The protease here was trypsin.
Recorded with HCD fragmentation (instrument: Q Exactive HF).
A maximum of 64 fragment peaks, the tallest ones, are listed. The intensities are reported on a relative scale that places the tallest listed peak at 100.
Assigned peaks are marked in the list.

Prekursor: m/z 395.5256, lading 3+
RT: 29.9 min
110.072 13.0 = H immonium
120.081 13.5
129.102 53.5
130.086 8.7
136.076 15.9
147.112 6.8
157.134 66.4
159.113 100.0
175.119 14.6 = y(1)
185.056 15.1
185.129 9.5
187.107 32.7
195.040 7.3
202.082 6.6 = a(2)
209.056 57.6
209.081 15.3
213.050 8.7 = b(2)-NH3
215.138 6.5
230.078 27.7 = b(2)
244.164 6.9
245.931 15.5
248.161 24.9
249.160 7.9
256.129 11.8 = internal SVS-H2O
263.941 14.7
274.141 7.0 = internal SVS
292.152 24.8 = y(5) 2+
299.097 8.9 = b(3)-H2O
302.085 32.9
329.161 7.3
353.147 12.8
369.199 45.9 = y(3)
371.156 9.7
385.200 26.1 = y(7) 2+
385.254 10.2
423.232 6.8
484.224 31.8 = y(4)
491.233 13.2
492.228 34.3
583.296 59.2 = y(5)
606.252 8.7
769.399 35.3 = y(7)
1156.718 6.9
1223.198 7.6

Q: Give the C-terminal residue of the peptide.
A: R = arginine.

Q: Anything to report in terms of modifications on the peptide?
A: None to report.

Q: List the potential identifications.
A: DNSVSVVDHGR, probability 99%